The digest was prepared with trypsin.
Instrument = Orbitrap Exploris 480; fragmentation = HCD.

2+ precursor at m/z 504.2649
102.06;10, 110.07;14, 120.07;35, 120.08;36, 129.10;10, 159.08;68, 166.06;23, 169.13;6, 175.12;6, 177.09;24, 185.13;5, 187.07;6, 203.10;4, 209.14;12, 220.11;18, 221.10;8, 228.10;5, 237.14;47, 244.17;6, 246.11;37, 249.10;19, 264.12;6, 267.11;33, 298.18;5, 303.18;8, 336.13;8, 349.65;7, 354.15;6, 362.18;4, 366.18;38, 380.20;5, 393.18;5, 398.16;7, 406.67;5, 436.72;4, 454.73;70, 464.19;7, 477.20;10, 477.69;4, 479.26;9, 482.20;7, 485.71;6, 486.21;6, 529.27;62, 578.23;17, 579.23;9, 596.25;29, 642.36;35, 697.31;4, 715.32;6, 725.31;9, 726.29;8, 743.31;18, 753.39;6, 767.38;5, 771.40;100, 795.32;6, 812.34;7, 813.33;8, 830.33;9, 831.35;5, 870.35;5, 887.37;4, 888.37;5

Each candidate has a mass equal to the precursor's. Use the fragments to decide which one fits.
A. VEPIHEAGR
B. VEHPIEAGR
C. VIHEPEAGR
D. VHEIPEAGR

Answer D: VHEIPEAGR.

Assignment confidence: 0.90
Annotated peaks: imm. E at 102.06 | imm. H at 110.07 | y1 at 175.12 | a2 at 209.14 | b2 at 237.14 | int. HE-H2O at 249.10 | int. HE at 267.11 | y3 at 303.18 | int. HEI-H2O at 362.18 | b3 at 366.18 | int. HEI at 380.20 | y8²⁺ at 454.73 | b4 at 479.26 | y5 at 529.27 | y6 at 642.36 | y7-H2O at 753.39 | y7 at 771.40